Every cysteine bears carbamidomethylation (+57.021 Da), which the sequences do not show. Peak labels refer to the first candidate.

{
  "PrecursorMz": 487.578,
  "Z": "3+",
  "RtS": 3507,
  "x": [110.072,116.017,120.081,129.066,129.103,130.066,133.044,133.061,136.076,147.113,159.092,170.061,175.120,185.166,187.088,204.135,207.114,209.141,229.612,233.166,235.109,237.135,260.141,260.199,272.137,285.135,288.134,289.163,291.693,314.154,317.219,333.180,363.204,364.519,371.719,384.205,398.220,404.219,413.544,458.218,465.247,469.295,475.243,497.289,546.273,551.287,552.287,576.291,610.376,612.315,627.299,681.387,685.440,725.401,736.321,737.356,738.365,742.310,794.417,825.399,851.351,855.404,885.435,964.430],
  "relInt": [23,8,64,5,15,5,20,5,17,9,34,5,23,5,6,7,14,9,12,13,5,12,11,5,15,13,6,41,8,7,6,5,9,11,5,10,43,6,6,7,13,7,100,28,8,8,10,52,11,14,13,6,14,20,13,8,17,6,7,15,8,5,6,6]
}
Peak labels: 175.120 y1 +R, 289.163 y2 +N, 475.243 y3 +W, 576.291 y4 +T, 736.321 y5 +C, 851.351 y6 +D, 964.430 y7 +L, 398.220 b3 +LFH, 497.289 b4 +V, 610.376 b5 +L, 725.401 b6 +D, 363.204 b6²⁺, 885.435 b7 +C, 272.137 y2-NH3, 458.218 y3-NH3, 229.612 y3-NH3²⁺, 233.166 a2, 469.295 a4, 209.141 int HV-CO, 237.135 int HV, 260.141 int TW-CO, 285.135 int FH, 288.134 int TW, 384.205 int FHV, 465.247 int HVLD, 110.072 Imm-H, 120.081 Imm-F, 133.044 Imm-C(cam), 159.092 Imm-W
Ranking:
1. LFHVLDCTWNR (confident)
PTMs: only the fixed ones
Elemental formula: C66H97N19O17S
Explained intensity: 68%
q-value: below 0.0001
Protein: Xyloside xylosyltransferase 1 (XXYLT1, Q8NBI6)
Residues: 344-354
Stretches of unproven order: L1-H3

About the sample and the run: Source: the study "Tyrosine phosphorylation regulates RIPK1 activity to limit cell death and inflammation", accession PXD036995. Organism of origin: Homo sapiens. Sample details: strain: HEK293T; material: cells; genotype: overexpression of Flag-tagged human RIPK1; treatment: anti-Flag pull-down of Flag-RIPK1; extract: anti-Flag immunoprecipitate, in-gel tryptic digest. The proteins were cleaved with trypsin. Run on Orbitrap Fusion, fragmented with HCD.